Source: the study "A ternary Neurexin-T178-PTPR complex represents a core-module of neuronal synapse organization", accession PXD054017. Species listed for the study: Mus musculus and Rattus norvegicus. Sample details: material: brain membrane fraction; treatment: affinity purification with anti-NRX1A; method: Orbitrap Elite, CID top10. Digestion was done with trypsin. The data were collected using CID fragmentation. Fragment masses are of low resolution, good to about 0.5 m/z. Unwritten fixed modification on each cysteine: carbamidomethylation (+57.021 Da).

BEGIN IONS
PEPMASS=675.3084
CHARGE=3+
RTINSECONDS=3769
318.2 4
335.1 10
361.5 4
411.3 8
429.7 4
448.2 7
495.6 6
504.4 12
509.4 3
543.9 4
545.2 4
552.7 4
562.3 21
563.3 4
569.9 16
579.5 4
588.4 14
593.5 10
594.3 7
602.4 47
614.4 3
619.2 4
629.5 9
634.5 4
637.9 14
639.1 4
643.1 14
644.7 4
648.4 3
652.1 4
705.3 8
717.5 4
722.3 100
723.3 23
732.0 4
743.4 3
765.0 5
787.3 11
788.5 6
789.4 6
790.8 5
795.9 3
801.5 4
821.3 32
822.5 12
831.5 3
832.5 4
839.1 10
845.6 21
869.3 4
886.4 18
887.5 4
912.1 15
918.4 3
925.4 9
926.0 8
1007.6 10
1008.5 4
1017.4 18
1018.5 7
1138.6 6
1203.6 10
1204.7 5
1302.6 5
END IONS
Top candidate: SNNEDKVVMWVCNLCR, 0.99
PTMs: only the fixed ones
Molecular formula: C83H134N26O27S3
Monoisotopic mass: 2022.9074 Da
Precursor error: -2.0 ppm
Matched intensity: 73%
Bonds covered: 10 of 15
Precursor neutral mass: 2022.903 Da
Stretches of unproven order: S1-N2, N3-V7
Ions assigned:
335.1 y2 +CR
448.2 y3 +L
562.3 y4 +N
722.3 y5 +C
821.3 y6 +V
411.3 y6^2
1007.6 y7 +W
504.4 y7^2
1138.6 y8 +M
569.9 y8^2
619.2 y9^2 +V
912.1 y14^2
787.3 b7
886.4 b8 +V
1017.4 b9 +M
509.4 b9^2
1203.6 b10 +W
602.4 b10^2
1302.6 b11 +V
732.0 b12^2 +C
845.6 b14^2 +NL
925.4 b15^2 +C
318.2 y2-NH3
545.2 y4-NH3
705.3 y5-NH3
593.5 b10-H2O^2
563.3 y4+i
723.3 y5+i
788.5 b7+i
822.5 y6+i
887.5 b8+i
1008.5 y7+i
1018.5 b9+i
1204.7 b10+i